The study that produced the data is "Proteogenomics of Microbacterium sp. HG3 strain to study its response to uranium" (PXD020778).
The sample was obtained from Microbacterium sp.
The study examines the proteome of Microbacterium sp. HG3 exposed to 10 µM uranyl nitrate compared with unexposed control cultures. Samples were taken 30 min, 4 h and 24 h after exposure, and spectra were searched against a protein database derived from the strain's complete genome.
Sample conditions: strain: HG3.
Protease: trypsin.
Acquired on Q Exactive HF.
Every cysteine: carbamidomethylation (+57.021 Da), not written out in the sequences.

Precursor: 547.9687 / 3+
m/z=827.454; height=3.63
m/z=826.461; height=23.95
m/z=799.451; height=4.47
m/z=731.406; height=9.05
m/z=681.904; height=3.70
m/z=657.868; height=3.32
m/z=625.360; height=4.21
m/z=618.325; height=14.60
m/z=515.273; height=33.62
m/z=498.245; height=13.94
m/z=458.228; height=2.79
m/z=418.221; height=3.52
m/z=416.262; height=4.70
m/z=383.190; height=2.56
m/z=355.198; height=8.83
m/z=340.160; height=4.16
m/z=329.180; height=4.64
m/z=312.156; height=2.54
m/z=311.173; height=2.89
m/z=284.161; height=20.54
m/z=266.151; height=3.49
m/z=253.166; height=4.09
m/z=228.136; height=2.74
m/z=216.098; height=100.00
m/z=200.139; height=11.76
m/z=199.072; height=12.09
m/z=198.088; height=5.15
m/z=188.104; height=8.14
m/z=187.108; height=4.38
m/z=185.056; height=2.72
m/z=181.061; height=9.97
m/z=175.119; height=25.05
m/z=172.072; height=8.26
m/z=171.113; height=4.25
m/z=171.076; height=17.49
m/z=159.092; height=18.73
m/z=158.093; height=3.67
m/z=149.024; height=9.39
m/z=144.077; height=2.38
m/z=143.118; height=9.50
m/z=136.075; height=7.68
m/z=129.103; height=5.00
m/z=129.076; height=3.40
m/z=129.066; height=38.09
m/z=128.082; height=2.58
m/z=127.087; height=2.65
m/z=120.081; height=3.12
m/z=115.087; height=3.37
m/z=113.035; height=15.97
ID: TNLAM[+15.9949]LRPTIPGWR
Assignment confidence: 0.90
Modified residues: oxidation on M5 | Calculated mass: 1640.8821 Da | Error: +1.3 ppm | Measured neutral mass: 1640.884 Da | Residues whose order the peaks leave open: T1-N2, A4-R7, P8-I10, G12-W13
Peaks accounted for: 158.093: y1-NH3; 159.092: imm(W); 175.119: y1; 188.104: a2; 198.088: b2-H2O; 199.072: b2-NH3; 200.139: NL-CO internal; 216.098: b2; 228.136: NL internal; 311.173: b3-H2O; 312.156: b3-NH3; 329.180: b3; 383.190: b4-NH3; 418.221: y3; 498.245: y4-NH3; 515.273: y4; 826.461: y7